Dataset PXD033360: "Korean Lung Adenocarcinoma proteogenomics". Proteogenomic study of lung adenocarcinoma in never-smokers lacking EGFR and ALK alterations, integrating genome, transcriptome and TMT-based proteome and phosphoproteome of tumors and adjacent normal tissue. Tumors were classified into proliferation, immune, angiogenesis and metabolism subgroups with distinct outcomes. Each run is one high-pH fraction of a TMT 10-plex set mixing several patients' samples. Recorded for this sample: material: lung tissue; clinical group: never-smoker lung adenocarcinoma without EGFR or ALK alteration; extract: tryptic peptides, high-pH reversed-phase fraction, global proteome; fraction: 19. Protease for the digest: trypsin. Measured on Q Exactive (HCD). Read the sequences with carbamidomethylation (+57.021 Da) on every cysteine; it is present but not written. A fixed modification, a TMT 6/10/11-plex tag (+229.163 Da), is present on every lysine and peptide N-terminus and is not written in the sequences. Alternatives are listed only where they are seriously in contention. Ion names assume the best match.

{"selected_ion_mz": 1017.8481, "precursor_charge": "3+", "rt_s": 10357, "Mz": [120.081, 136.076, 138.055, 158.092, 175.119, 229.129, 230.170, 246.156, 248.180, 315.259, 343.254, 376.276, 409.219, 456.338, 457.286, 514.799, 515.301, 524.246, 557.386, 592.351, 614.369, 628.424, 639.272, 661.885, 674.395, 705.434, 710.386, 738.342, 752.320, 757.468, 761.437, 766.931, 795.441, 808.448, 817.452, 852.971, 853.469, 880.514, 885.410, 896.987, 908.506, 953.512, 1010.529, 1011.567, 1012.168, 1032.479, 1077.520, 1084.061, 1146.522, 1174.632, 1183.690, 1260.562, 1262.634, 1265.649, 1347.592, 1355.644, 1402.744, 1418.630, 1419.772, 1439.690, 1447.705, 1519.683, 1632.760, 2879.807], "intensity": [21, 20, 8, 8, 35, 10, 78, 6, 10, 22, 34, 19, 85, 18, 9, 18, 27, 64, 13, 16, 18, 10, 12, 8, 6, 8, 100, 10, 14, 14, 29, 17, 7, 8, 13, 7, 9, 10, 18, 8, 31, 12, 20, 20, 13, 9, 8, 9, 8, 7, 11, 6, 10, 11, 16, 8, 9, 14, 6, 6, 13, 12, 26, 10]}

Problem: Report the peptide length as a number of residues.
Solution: 24 residues in total.

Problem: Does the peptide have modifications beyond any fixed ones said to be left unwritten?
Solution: No reportable modification.

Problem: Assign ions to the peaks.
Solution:
175.119 → y1
246.156 → y2
409.219 → y3
524.246 → y4
639.272 → y5
738.342 → y6
885.410 → y7
1032.479 → y8
1146.522 → y9
1260.562 → y10
1347.592 → y11
1418.630 → y12
1519.683 → y13
1632.760 → y14
343.254 → b1
456.338 → b2
557.386 → b3
628.424 → b4
757.468 → b5
457.286 → b6++
514.799 → b7++
1419.772 → b10
710.386 → b10++
766.931 → b11++
817.452 → b12++
852.971 → b13++
953.512 → b15++
1010.529 → b16++
1084.061 → b17++
158.092 → y1-NH3
229.129 → y2-NH3
1011.567 → b7-NH3
1174.632 → b8-NH3
1402.744 → b10-NH3
808.448 → b12-H2O++
315.259 → a1
1012.168 → precursor-NH3+++
120.081 → imm(F)
136.076 → imm(Y)
230.170 → intact tag
853.469 → b13++ M+1

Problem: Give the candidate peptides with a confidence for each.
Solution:
1. ILTAERDYLDLTASNNFFVDDYAR [0.99]

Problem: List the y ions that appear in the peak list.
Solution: y1, y2, y3, y4, y5, y6, y7, y8, y9, y10, y11, y12, y13 and y14.